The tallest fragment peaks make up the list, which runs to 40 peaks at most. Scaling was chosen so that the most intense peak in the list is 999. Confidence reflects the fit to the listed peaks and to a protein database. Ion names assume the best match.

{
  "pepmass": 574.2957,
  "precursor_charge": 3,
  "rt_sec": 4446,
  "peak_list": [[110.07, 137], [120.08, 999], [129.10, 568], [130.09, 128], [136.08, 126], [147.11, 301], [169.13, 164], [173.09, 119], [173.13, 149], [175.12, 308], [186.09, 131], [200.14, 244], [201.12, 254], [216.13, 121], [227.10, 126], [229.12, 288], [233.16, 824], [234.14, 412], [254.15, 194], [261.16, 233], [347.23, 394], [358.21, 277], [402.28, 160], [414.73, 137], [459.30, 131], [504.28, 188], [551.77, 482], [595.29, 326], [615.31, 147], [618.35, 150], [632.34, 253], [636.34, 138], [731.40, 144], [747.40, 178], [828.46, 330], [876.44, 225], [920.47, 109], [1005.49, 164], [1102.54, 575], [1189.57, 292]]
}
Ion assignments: y1 +R 175.12, y3 +KV 402.28, y5 +TD 618.35, y6 +E 747.40, y7 +E 876.44, y8 +E 1005.49, y9 +P 1102.54, y9²⁺ 551.77, y10 +S 1189.57, y10²⁺ 595.29, b2 +FI 261.16, a2 233.16, internal AT 173.09, internal TV-CO 173.13, internal TV 201.12, internal PE 227.10, F immonium 120.08
Plausible peptides: {"FIATVSPEEETDKVR": "high"}
Intensity explained: 52% | Measured neutral mass: 1719.865 Da | Residues whose order the peaks leave open: F1-I2, A3-V5, T11-D12, K13-V14

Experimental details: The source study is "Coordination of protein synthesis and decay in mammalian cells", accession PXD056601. The sample was prepared from Mus musculus. The digest was prepared with trypsin. Run on Orbitrap Exploris 480, fragmented with HCD.